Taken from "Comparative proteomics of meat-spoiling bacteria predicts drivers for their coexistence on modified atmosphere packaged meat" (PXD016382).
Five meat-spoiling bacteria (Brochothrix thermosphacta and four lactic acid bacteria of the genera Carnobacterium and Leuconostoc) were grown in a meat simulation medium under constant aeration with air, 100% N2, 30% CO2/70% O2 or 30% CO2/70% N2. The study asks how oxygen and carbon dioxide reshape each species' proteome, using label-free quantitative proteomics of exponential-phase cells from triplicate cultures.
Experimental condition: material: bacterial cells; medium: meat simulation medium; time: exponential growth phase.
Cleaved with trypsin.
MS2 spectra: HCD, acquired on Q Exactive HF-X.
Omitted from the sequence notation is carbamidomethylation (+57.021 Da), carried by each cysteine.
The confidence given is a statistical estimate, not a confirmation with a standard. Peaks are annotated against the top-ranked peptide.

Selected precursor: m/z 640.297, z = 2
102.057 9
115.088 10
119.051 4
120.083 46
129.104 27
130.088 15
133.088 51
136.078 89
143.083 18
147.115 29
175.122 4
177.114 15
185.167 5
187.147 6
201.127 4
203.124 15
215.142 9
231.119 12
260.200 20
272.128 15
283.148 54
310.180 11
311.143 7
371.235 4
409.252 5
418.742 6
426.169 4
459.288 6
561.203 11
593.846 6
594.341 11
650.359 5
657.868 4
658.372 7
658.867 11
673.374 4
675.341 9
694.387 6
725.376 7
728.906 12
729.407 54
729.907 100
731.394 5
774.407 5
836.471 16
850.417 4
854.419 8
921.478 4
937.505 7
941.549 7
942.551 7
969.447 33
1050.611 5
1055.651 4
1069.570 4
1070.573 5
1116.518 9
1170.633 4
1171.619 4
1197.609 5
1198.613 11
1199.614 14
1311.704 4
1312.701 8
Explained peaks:
y1+ +K 147.12
y2+ +Y 310.18
y3+ +V 409.25
y6+ +MNA 725.38
y7+ +E 854.42
y8+ +D 969.45
y9+ +F 1116.52
b2+ +YF 311.14
b3+ +D 426.17
y1-H2O+ 129.10
y1-NH3+ 130.09
a2+ 283.15
imm(E) 102.06
imm(F) 120.08
imm(Y) 136.08
Candidate: YFDEMNAVYK (99%)
Elemental formula: C59H82N12O18S
Calculated monoisotopic mass: 1278.5591 Da
Matched intensity: 38%
Cleavages seen: 7 of 9
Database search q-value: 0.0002
Species: Carnobacterium maltaromaticum
Observed mass: 1278.579 Da
Order not shown by the fragments: M5-A7